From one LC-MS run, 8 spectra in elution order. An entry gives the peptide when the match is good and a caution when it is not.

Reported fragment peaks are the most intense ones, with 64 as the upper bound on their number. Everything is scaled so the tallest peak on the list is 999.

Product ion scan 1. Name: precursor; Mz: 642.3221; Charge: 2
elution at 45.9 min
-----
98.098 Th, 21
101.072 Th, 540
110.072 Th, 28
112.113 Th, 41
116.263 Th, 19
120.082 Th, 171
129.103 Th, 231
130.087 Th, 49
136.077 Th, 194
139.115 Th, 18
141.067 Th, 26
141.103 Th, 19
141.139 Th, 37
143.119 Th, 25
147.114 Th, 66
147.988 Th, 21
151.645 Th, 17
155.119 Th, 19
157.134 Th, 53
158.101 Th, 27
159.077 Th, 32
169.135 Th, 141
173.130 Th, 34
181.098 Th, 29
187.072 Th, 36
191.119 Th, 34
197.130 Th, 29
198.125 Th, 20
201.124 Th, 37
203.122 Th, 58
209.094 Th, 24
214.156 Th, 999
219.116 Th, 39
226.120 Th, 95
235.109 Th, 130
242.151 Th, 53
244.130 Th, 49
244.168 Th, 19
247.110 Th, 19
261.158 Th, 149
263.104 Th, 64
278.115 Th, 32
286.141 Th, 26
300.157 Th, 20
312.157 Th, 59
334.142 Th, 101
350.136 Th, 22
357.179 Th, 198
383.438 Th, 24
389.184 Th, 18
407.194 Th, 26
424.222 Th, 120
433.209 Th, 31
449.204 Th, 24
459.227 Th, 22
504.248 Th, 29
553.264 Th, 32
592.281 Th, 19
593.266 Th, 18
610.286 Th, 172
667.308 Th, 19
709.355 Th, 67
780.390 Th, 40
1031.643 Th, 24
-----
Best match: (cam)-ALDFAVGEYNK (confidence 0.75)
Peak identities: 147.11: y1 +K | 261.16: y2 +N | 424.22: y3 +Y | 553.26: y4 +E | 610.29: y5 +G | 709.36: y6 +V | 780.39: y7 +A | 242.15: b2 +(cam)-AL | 357.18: b3 +D | 504.25: b4 +F | 129.10: y1-H2O | 130.09: y1-NH3 | 244.13: y2-NH3 | 407.19: y3-NH3 | 592.28: y5-H2O | 101.07: a1 | 214.16: a2 | 159.08: int GE-CO | 187.07: int GE | 191.12: int FA-CO | 219.12: int FA | 235.11: int DF-CO | 263.10: int DF | 278.12: int YN | 286.14: int VGE | 334.14: int DFA | 350.14: int GEY | 433.21: int DFAV | 449.20: int VGEY | 120.08: immonium F | 136.08: immonium Y

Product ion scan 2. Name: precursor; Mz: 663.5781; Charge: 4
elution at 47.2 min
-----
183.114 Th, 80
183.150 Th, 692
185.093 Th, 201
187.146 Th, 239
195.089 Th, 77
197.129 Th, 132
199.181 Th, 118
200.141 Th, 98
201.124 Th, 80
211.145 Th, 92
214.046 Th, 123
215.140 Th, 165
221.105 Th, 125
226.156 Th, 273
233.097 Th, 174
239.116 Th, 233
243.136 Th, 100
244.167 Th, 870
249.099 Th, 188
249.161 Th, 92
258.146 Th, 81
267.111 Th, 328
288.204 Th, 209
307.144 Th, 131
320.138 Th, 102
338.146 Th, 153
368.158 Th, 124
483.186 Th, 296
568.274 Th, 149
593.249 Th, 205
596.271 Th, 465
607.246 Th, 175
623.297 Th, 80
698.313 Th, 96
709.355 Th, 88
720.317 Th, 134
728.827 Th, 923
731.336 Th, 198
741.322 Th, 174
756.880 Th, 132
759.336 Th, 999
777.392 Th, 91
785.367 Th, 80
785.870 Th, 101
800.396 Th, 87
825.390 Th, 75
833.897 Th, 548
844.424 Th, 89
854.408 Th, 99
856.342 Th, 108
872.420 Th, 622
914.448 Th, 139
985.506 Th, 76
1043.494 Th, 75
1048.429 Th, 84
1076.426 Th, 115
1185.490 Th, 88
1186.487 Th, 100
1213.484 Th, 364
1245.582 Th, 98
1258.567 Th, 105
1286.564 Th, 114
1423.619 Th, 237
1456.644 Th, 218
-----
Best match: THEDLYIIPIPNC(cam)DRN(deam)GNFHPK (confidence 0.65); alternatively THEDLYIIPIPNC(cam)DRNGN(deam)FHPK (confidence 0.15); alternatively THEDLYIIPIPN(deam)C(cam)DRNGNFHPK (confidence 0.10)
Protein: Insulin-like growth factor-binding protein 4 (IGFBP4, P22692)
Position in protein: 192-213
Peak identities, taking the likeliest candidate: 244.17: y2 +PK | 1456.64: y12 | 728.83: y12 2+ | 785.37: y13 2+ +I | 833.90: y14 2+ +P | 239.12: b2 +TH | 368.16: b3 +E | 483.19: b4 +D | 596.27: b5 +L | 759.34: b6 +Y | 872.42: b7 +I | 985.51: b8 +I | 226.16: y2-H2O | 720.32: y12-NH3 2+ | 825.39: y14-NH3 2+ | 221.11: b2-H2O | 741.32: b6-H2O | 854.41: b7-H2O | 568.27: a5 | 731.34: a6 | 844.42: a7 | 183.15: int IP-CO | 211.15: int IP | 249.10: int HE-H2O | 267.11: int HE | 785.87: y13 2+ iso1

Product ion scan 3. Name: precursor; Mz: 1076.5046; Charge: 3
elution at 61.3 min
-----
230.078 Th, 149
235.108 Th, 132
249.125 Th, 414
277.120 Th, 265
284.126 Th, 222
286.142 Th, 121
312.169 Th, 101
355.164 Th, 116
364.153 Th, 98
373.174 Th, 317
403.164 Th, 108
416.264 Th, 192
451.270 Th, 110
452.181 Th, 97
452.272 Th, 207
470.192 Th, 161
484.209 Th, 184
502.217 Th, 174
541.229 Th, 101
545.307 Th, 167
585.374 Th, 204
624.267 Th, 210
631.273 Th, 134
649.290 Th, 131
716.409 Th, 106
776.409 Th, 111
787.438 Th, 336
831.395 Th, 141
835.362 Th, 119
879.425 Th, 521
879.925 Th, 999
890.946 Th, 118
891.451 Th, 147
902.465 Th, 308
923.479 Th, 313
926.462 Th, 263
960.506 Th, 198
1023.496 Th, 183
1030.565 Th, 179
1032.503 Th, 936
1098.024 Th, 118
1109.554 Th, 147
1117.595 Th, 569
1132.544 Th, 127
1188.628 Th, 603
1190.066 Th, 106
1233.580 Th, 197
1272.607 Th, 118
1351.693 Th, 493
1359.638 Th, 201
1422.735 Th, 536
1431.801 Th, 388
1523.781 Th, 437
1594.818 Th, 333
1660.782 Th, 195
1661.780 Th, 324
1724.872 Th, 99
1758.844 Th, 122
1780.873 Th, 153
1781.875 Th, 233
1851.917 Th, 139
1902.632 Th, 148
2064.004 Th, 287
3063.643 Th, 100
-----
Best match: FESGLDLSDAEPDAGEATAYASKDLEEQLR (confidence 0.99)
PTMs: none
Monoisotopic mass: 3226.4790 Da
Explained intensity: 61%
Protein: Vascular endothelial growth factor C (VEGFC, P49767)
Position in protein: 32-61
Peak identities: 416.26: y3 +QLR | 545.31: y4 +E | 787.44: y6 +LE | 902.47: y7 +D | 1030.57: y8 +K | 1117.60: y9 +S | 1188.63: y10 +A | 1351.69: y11 +Y | 1422.74: y12 +A | 1523.78: y13 +T | 1594.82: y14 +A | 1780.87: y16 +GE | 890.95: y16 2+ | 1851.92: y17 +A | 926.46: y17 2+ | 2064.00: y19 +PD | 1032.50: y19 2+ | 1132.54: y21 2+ +AE | 1190.07: y22 2+ +D | 1233.58: y23 2+ +S | 277.12: b2 +FE | 364.15: b3 +S | 649.29: b6 +GLD | 1023.50: y19-H2O 2+ | 403.16: b4-H2O | 631.27: b6-H2O | 831.40: b8-H2O | 249.13: a2 | 235.11: int AY | 284.13: int PDA | 286.14: int GLD | 373.17: int SGLD | 470.19: int PDAGE | 541.23: int PDAGEA | 891.45: y16 2+ iso1 | 1781.88: y16 iso1

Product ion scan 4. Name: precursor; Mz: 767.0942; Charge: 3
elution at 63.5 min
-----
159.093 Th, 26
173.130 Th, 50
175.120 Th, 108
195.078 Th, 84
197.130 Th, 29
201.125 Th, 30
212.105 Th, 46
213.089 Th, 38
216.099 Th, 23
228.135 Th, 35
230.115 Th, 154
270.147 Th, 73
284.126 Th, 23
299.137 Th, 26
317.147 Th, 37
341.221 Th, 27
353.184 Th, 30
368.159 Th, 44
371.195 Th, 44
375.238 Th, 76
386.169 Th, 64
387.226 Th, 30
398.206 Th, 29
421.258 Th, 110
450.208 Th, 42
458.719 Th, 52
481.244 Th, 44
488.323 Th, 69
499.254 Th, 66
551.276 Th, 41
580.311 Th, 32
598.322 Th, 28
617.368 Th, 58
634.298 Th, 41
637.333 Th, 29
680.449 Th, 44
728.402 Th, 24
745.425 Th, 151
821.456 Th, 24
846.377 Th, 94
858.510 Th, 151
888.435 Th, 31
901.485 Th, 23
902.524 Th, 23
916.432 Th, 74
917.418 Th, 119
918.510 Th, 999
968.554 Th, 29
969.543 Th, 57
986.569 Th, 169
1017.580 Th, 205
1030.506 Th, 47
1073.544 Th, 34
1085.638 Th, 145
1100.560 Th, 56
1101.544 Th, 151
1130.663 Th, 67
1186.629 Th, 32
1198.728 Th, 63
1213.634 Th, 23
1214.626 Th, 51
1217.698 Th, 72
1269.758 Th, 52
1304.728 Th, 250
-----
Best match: FRDNTPN(deam)AIAIVQLQELSLR (confidence 0.95)
PTMs: deamidation on N7
Monoisotopic mass: 2298.2332 Da
Explained intensity: 40%
Protein: Macrophage colony-stimulating factor 1 (CSF1, P09603)
Position in protein: 99-118
Peak identities: 175.12: y1 +R | 375.24: y3 +SL | 488.32: y4 +L | 617.37: y5 +E | 745.43: y6 +Q | 858.51: y7 +L | 986.57: y8 +Q | 1085.64: y9 +V | 1198.73: y10 +I | 1269.76: y11 +A | 634.30: b5 | 846.38: b7 +PN(deam) | 917.42: b8 +A | 1030.51: b9 +I | 1101.54: b10 +A | 551.28: b10 2+ | 1214.63: b11 +I | 728.40: y6-NH3 | 968.55: y8-H2O | 969.54: y8-NH3 | 450.21: b8-H2O 2+ | 1073.54: a10 | 1186.63: a11 | 284.13: int PN(deam)A | 341.22: int IVQ | 353.18: int LQE-H2O | 371.20: int LQE | 499.25: int QLQE

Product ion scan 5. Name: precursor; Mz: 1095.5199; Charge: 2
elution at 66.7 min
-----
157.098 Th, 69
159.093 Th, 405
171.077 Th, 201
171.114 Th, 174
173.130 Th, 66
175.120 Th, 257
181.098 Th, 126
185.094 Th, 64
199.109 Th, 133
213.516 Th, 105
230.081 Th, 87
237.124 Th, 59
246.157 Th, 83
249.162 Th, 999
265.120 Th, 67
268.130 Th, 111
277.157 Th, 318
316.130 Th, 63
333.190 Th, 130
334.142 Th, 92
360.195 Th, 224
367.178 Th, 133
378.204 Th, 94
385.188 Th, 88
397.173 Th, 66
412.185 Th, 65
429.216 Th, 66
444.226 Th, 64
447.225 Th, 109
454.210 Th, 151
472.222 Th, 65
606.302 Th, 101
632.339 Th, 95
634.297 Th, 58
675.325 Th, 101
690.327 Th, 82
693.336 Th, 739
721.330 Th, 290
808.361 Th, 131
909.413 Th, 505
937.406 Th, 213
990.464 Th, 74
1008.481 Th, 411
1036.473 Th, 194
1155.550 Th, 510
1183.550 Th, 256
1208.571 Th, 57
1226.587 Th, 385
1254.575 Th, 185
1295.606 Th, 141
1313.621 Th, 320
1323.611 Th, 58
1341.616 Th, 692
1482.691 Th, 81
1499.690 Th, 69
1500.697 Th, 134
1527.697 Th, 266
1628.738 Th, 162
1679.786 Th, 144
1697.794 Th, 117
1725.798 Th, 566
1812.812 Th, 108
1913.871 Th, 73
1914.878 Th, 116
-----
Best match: IYTSPTWS(fo)AFVTDSSWSAR (confidence 0.85)
PTMs: formylation on S8
Monoisotopic mass: 2189.0065 Da
Explained intensity: 71%
Protein: Galectin-3-binding protein (LGALS3BP, Q08380)
Position in protein: 408-426
Peak identities: 175.12: y1 +R | 246.16: y2 +A | 333.19: y3 +S | 606.30: y5 +SW | 693.34: y6 +S | 808.36: y7 +D | 909.41: y8 +T | 1008.48: y9 +V | 1155.55: y10 +F | 1226.59: y11 +A | 1341.62: y12 +S(fo) | 1527.70: y13 +W | 1628.74: y14 +T | 1725.80: y15 +P | 1913.87: y17 +TS | 277.16: b2 +IY | 378.20: b3 +T | 675.33: y6-H2O | 990.46: y9-H2O | 1208.57: y11-H2O | 1323.61: y12-H2O | 360.20: b3-H2O | 447.23: b4-H2O | 249.16: a2 | 157.10: int SP-CO | 171.11: int PT-CO | 181.10: int PT-H2O | 185.09: int SP | 199.11: int PT | 237.12: int YT-CO | 265.12: int YT | 316.13: int S(fo)AF-H2O | 334.14: int S(fo)AF | 367.18: int PTW-H2O | 385.19: int PTW | 472.22: int SPTW | 159.09: immonium W | 1914.88: y17 iso1

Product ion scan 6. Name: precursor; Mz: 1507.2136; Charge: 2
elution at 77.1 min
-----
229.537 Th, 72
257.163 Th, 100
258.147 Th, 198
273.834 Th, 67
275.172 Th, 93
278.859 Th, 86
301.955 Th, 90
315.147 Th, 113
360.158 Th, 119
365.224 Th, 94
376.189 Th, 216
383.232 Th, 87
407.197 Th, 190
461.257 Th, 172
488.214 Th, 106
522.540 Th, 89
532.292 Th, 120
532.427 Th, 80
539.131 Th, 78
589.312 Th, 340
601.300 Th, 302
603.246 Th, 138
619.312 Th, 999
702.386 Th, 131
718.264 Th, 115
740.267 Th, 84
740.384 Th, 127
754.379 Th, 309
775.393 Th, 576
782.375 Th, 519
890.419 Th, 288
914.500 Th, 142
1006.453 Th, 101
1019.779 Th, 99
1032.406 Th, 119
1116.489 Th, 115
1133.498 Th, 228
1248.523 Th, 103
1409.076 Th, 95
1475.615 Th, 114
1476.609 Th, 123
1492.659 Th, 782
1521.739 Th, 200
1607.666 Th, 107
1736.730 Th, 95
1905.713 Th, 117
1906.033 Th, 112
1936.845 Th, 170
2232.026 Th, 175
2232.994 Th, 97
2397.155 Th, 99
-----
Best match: (fo)-SFIKDYPVVSIEDPFDQDDWGAWQK (confidence 0.85)
PTMs: formylation on the N-terminus
Monoisotopic mass: 3012.3818 Da
Explained intensity: 77%
Protein: Alpha-enolase (ENO1, P06733)
Position in protein: 282-306
Peak identities: 275.17: y2 +QK | 461.26: y3 +W | 532.29: y4 +A | 589.31: y5 +G | 775.39: y6 +W | 890.42: y7 +D | 1133.50: y9 +QD | 1248.52: y10 +D | 1492.66: y12 +PF | 1607.67: y13 +D | 1736.73: y14 +E | 1936.85: y16 +SI | 2232.03: y19 +PVV | 376.19: b3 +(fo)-SFI | 619.31: b5 +KD | 782.38: b6 +Y | 1521.74: b13 | 257.16: y2-H2O | 258.15: y2-NH3 | 1116.49: y9-NH3 | 1475.62: y12-NH3 | 601.30: b5-H2O | 754.38: a6 | 315.15: int WQ | 360.16: int DPF | 383.23: int PVVS | 407.20: int KDY | 488.21: int PFDQ | 603.25: int PFDQD | 1476.61: y12-NH3 iso1

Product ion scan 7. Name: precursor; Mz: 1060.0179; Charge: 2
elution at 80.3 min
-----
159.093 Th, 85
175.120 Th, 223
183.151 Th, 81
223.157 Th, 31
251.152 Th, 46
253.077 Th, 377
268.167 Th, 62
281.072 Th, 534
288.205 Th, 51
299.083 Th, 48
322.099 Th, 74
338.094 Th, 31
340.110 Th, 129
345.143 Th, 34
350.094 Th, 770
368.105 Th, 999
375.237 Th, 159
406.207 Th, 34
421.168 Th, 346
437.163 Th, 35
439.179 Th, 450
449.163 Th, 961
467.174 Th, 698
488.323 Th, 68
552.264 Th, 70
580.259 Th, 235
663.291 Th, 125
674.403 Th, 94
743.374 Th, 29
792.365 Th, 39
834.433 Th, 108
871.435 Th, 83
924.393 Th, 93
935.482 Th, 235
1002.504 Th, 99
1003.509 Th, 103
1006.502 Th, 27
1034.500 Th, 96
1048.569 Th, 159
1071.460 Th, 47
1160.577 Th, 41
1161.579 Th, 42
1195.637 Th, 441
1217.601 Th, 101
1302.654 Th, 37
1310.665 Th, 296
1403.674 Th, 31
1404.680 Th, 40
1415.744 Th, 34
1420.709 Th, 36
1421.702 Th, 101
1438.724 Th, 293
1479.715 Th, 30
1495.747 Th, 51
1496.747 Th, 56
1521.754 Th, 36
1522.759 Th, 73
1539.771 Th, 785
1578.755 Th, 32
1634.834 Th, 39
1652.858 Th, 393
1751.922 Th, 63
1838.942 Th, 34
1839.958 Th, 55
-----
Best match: C(pyrocam)HSVITQDFLTC(cam)WLSIR (confidence 0.75)
Peak identities: 175.12: y1 +R | 288.21: y2 +I | 375.24: y3 +S | 488.32: y4 +L | 674.40: y5 +W | 834.43: y6 +C(cam) | 935.48: y7 +T | 1048.57: y8 +L | 1195.64: y9 +F | 1310.67: y10 +D | 1438.72: y11 +Q | 1539.77: y12 +T | 1652.86: y13 +I | 1751.92: y14 +V | 281.07: b2 +C(pyrocam)H | 368.11: b3 +S | 467.17: b4 +V | 580.26: b5 +I | 924.39: b8 +TQD | 1071.46: b9 +F | 1420.71: y11-H2O | 1421.70: y11-NH3 | 1521.75: y12-H2O | 1522.76: y12-NH3 | 1634.83: y13-H2O | 350.09: b3-H2O | 449.16: b4-H2O | 663.29: b6-H2O | 253.08: a2 | 340.11: a3 | 439.18: a4 | 552.26: a5 | 345.14: int TQD | 159.09: immonium W

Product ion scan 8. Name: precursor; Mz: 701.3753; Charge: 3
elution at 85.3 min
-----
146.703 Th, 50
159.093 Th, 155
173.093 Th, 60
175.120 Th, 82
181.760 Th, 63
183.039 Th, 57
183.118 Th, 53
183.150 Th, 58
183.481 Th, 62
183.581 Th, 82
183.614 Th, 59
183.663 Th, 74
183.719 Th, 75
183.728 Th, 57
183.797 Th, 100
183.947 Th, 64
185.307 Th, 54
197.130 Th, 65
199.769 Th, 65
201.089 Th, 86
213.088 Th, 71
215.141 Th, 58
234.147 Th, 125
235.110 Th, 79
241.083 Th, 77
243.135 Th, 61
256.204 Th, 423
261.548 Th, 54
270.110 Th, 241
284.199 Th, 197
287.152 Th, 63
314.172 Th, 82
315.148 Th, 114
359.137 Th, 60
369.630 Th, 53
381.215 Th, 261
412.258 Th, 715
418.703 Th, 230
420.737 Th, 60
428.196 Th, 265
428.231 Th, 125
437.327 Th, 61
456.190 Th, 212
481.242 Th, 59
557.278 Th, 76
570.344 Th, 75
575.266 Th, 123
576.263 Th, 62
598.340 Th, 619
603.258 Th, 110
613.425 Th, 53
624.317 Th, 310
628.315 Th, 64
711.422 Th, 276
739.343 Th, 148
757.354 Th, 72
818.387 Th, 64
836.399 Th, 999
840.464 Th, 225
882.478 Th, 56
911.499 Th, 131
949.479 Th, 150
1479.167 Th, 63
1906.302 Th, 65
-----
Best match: (cam)-IIQWLEAEIIPDGWFSK (confidence 0.75)
Peak identities: 234.15: y2 +SK | 381.22: y3 +F | 624.32: y5 +GW | 739.34: y6 +D | 836.40: y7 +P | 418.70: y7 2+ | 949.48: y8 +I | 284.20: b2 +(cam)-II | 412.26: b3 +Q | 598.34: b4 +W | 711.42: b5 +L | 840.46: b6 +E | 911.50: b7 +A | 818.39: y7-H2O | 256.20: a2 | 570.34: a4 | 173.09: int EA-CO | 201.09: int EA | 213.09: int PD | 215.14: int LE-CO | 235.11: int FS | 243.14: int LE | 270.11: int PDG | 287.15: int QW-CO | 314.17: int LEA | 315.15: int QW | 359.14: int DGW | 428.23: int IQW | 456.19: int PDGW | 557.28: int QWLE | 603.26: int PDGWF | 159.09: immonium W

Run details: The material is from Homo sapiens. Recorded for this sample: strain: MDA-MB-231; material: conditioned medium (secretome); health: breast cancer; time: 48 h conditioning. Proteins were cut into peptides with trypsin. Instrument: Q Exactive HF.